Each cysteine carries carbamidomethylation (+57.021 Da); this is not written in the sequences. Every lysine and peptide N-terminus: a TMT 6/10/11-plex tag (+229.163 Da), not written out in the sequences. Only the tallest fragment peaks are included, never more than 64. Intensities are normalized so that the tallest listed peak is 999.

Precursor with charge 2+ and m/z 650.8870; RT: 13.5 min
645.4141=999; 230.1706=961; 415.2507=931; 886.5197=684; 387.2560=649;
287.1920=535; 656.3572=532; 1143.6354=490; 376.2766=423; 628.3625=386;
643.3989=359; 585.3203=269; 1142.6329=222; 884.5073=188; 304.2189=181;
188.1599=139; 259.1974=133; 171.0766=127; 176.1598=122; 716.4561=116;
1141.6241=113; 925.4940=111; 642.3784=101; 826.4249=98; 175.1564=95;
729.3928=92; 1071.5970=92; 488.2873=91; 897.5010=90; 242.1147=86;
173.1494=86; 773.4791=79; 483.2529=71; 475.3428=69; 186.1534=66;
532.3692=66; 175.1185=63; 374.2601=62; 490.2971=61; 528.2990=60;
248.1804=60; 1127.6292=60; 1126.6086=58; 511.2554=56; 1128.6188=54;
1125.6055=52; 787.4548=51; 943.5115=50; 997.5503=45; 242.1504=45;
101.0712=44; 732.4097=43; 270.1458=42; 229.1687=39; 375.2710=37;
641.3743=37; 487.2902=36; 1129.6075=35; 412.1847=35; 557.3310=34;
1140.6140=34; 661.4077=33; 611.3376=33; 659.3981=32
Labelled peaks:
y1 +K 376.2766
y2 +V 475.3428
y3 +G 532.3692
y4 +P(ox) 645.4141
y5 +A 716.4561
y6 +G 773.4791
y7 +P(ox) 886.5197
b1 +G 287.1920
b2 +Q 415.2507
b3 +P(ox) 528.2990
b4 +G 585.3203
b5 +A 656.3572
b7 +P(ox)G 826.4249
b8 +V 925.4940
y8-NH3 997.5503
a1 259.1974
a2 387.2560
a5 628.3625
a8 897.5010
p-NH3 2+ 642.3784
int(P(ox)G) 171.0766
int(QP(ox)) 242.1147
int(P(ox)GV) 270.1458
int(P(ox)GAP(ox)G) 412.1847
int(P(ox)GAP(ox)GV) 511.2554
imm Q 101.0712
whole tag 230.1706
First choice: GQP(ox)GAP(ox)GVK
Reliability: 90%
PTMs: oxidation on P3 and oxidation on P6
Chemical formula: C51[13C]8H99N13[15N]2O17
Theoretical neutral mass: 1299.7552 Da
Mass error: +3.2 ppm
Backbone bonds with an ion: 8 of 8
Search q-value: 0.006
From protein: Collagen alpha-2(I) chain (COL1A2, P08123)
Residues: 190-198
Protein's organism: Homo sapiens
Neutral mass: 1299.759 Da
Residues the ladder does not order: none

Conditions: Sample origin: Homo sapiens. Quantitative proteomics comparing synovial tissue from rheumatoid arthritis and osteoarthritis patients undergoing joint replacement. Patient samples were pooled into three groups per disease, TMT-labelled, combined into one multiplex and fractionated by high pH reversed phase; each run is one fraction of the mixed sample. Experimental condition: run type: fraction series; material: synovial tissue; mixed groups: rheumatoid arthritis pools and osteoarthritis pools; extract: high pH reversed-phase peptide fraction. Proteolysis was carried out with trypsin. Recorded with HCD fragmentation (instrument: Q Exactive).